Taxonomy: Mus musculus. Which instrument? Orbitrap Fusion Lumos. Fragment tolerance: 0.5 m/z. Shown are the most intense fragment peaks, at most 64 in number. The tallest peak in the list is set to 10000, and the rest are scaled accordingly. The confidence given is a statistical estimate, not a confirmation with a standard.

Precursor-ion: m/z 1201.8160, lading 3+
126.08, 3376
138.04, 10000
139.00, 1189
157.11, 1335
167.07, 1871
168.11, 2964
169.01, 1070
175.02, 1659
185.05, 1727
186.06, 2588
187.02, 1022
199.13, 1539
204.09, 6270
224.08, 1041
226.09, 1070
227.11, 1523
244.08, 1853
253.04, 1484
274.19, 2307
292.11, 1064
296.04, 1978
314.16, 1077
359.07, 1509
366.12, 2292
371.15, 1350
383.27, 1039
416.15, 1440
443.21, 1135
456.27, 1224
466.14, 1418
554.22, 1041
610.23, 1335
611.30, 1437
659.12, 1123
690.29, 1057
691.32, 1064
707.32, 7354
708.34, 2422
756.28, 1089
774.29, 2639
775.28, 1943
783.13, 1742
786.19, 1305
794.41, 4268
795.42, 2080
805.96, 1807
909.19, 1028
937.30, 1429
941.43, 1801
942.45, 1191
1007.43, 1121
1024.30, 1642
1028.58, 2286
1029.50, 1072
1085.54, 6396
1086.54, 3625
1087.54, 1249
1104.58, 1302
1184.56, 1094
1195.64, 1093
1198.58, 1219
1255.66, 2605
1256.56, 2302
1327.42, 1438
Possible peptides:
1. NEDYHDYSSTDVSPEES[Phospho]PSEGLGSFSPGSYQR, 50%
2. NEDYHDYSSTDVS[Phospho]PEESPSEGLGSFSPGSYQR, 35%
3. NEDYHDYSSTDVSPEESPS[Phospho]EGLGSFSPGSYQR, 15%
From protein: Proton-coupled amino acid transporter 1 (Slc36a1, Q8K4D3)
Protein positions: 8-39
Peaks accounted for (first sequence):
126.08, 3376 = ?
138.04, 10000 = ?
139.00, 1189 = ?
157.11, 1335 = y1-H2O
167.07, 1871 = ?
168.11, 2964 = ?
169.01, 1070 = ?
175.02, 1659 = y1
185.05, 1727 = ?
186.06, 2588 = ?
187.02, 1022 = ?
199.13, 1539 = ?
204.09, 6270 = ?
224.08, 1041 = ?
226.09, 1070 = b2-H2O
227.11, 1523 = b2-NH3
244.08, 1853 = b2
253.04, 1484 = ?
274.19, 2307 = ?
292.11, 1064 = ?
296.04, 1978 = ?
314.16, 1077 = ?
359.07, 1509 = b3
366.12, 2292 = ?
371.15, 1350 = ?
383.27, 1039 = ?
416.15, 1440 = ?
443.21, 1135 = ?
456.27, 1224 = ?
466.14, 1418 = y3
554.22, 1041 = ?
610.23, 1335 = y5
611.30, 1437 = ?
659.12, 1123 = ?
690.29, 1057 = ?
691.32, 1064 = ?
707.32, 7354 = y6
708.34, 2422 = y6 13C
756.28, 1089 = b6-H2O
774.29, 2639 = b6
775.28, 1943 = ?
783.13, 1742 = ?
786.19, 1305 = ?
794.41, 4268 = y7
795.42, 2080 = y7 13C
805.96, 1807 = b14++
909.19, 1028 = ?
937.30, 1429 = b7
941.43, 1801 = y8
942.45, 1191 = y8 13C
1007.43, 1121 = ?
1024.30, 1642 = b8
1028.58, 2286 = y9
1029.50, 1072 = y9 13C
1085.54, 6396 = y10
1086.54, 3625 = y10 13C
1087.54, 1249 = ?
1104.58, 1302 = ?
1184.56, 1094 = ?
1195.64, 1093 = ?
1198.58, 1219 = y11
1255.66, 2605 = y12
1256.56, 2302 = y12 13C
1327.42, 1438 = b11